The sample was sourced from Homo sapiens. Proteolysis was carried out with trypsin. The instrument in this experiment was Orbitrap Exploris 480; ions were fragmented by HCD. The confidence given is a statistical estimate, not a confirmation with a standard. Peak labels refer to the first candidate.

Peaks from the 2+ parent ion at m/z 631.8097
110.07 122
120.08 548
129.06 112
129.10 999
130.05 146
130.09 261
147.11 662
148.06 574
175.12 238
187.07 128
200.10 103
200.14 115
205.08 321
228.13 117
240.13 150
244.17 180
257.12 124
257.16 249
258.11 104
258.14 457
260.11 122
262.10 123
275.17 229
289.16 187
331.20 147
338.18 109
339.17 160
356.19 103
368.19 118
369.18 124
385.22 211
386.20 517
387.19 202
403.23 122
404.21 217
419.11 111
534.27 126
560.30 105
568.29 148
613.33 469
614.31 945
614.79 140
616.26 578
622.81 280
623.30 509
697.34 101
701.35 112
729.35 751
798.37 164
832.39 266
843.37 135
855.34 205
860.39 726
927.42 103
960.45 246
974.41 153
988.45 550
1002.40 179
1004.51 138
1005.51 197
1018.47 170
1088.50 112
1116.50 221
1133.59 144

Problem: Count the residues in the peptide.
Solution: Length: 10 residues.

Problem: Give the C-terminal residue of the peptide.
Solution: The residue is lysine (K).

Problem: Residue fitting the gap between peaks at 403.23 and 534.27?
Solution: The difference is 131.04, which corresponds to methionine (M), residue mass 131.04.

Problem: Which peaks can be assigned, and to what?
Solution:
ion	m/z
y1	147.11
y2	275.17
y3	403.23
y4	534.27
b5	616.26
b6	729.35
b7	860.39
b8	988.45
b9	1116.50
y1-H2O	129.10
y1-NH3	130.09
y2-H2O	257.16
y2-NH3	258.14
y3-H2O	385.22
y3-NH3	386.20
y8-H2O	960.45
b7-NH3	843.37
a7	832.39
parent-H2O 2+	622.81
parent-NH3 2+	623.30

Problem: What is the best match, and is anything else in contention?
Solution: QRDSEIMQQK
Chance of being right: 99%